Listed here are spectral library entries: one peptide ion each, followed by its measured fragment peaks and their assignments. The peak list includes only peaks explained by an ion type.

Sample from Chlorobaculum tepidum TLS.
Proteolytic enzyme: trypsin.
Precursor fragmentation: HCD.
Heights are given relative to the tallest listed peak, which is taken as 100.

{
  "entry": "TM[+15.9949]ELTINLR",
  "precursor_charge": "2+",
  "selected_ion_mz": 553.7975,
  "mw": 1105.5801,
  "m_z": [185.092,187.144,197.128,215.139,231.079,243.134,249.090,277.086,288.203,314.135,360.122,378.133,385.219,390.171,402.246,491.219,515.330,521.797,616.378,729.461,840.494,858.504,941.543],
  "h": [13,3,4,11,3,4,26,5,4,4,3,14,4,3,9,2,14,9,46,41,11,100,4],
  "ann": ["b(2)-CH4SO+","internal LT-CO","internal LT-H2O","internal LT","b(2)-H2O+","internal EL","b(2)+","internal M[+15.9949]E","y(2)+","b(3)-CH4SO+","b(3)-H2O+","b(3)+","y(3)-NH3+","internal M[+15.9949]EL","y(3)+","b(4)+","y(4)+","precursor-CH4SO++","y(5)+","y(6)+","y(7)-H2O+","y(7)+","y(8)-CH4SO+"]
}
Estimated probability: 99%

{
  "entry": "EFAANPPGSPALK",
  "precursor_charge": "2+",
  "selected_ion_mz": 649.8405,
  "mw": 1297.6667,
  "m_z": [186.087,191.118,212.103,219.112,249.123,257.124,259.107,260.196,277.118,282.181,330.145,335.200,339.166,348.155,383.727,401.181,410.204,410.278,419.193,428.287,507.256,515.320,516.209,533.237,572.341,669.394,748.435,766.445,862.486,863.461,880.489,951.524,1022.565],
  "h": [3,3,2,2,21,5,5,3,15,3,24,2,7,12,14,4,2,2,3,14,3,2,1,2,4,27,10,100,2,4,14,6,5],
  "ann": ["internal AN","internal FA-CO","internal NP","internal FA","a(2)+","internal AAN","b(2)-H2O+","y(2)+","b(2)+","internal PAL","b(3)-H2O+","y(7)++","internal PPGS","b(3)+","y(8)++","b(4)-H2O+","internal PGSPA","y(4)-H2O+","b(4)+","y(4)+","internal PPGSPA","y(5)+","b(5)-NH3+","b(5)+","y(6)+","y(7)+","y(8)-H2O+","y(8)+","y(9)-H2O+","y(9)-NH3+","y(9)+","y(10)+","y(11)+"]
}
Estimated probability: 99%

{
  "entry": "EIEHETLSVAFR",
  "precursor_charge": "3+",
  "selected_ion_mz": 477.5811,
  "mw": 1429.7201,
  "m_z": [183.113,187.108,191.118,201.123,215.139,219.113,225.123,239.114,249.098,258.145,267.109,305.161,322.188,350.146,368.156,376.198,378.142,393.225,396.152,461.219,481.240,491.226,492.293,497.200,509.236,561.315,579.325,610.283,620.268,638.279,692.409,721.316,739.326,793.458,834.400,921.432,922.500],
  "h": [3,8,12,5,14,8,6,4,11,8,18,18,23,5,4,11,3,100,6,4,3,20,44,4,4,6,90,3,31,9,7,44,13,5,8,11,5],
  "ann": ["internal LS-H2O","internal SV","internal AF-CO","internal LS","a(2)+","internal AF","b(2)-H2O+","internal EH-CO","internal EH-H2O","internal SVA","internal EH","y(2)-NH3+","y(2)+","internal HET-H2O","internal HET","y(3)-NH3+","internal EHE-H2O","y(3)+","internal EHE","b(8)-H2O++","a(4)+","b(4)-H2O+","y(4)+","internal EHET","b(4)+","y(5)-H2O+","y(5)+","a(5)+","b(5)-H2O+","b(5)+","y(6)+","b(6)-H2O+","b(6)+","y(7)+","b(7)-H2O+","b(8)-H2O+","y(8)+"]
}
Estimated probability: 99%

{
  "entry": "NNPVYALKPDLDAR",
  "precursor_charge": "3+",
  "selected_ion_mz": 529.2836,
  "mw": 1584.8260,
  "m_z": [212.067,229.093,246.156,309.120,343.678,474.268,581.317,589.295,679.379,686.348,814.443,927.526,998.565,1161.628],
  "h": [23,16,70,13,18,14,28,11,22,100,25,16,12,15],
  "ann": ["b(2)-NH3+","b(2)+","y(2)+","b(3)-NH3+","y(6)++","y(4)+","y(10)++","y(5)+","y(12)++","y(6)+","y(7)+","y(8)+","y(9)+","y(10)+"]
}
Estimated probability: 99%